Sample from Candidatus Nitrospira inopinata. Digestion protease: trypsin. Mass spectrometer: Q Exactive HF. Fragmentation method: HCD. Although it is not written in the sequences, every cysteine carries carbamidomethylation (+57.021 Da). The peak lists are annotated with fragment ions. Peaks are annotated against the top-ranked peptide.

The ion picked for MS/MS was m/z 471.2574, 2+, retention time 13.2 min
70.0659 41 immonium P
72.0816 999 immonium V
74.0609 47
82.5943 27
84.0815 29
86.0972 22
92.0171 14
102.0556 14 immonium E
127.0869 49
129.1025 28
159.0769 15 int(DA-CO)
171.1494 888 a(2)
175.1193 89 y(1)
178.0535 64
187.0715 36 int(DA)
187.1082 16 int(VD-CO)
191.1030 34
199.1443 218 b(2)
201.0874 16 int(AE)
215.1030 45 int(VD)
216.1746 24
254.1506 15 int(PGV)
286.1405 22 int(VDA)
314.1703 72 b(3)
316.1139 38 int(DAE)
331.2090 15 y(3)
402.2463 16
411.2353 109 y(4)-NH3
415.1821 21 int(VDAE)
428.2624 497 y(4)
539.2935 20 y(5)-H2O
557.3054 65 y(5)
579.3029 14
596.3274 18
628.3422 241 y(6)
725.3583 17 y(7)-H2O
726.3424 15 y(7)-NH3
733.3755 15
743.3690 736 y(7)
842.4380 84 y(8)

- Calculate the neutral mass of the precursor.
  The m/z less the proton mass (1.00728), all multiplied by 2, is 940.500 Da.

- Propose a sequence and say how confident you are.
  * VVDAEPGVR (99%)

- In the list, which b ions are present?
  b2 and b3.

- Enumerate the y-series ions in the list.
  y1, y3, y4, y5, y6, y7 and y8.

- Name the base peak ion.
  m/z 72.0816 is assigned as immonium V, that is, the immonium ion of valine.

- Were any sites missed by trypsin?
  There are none.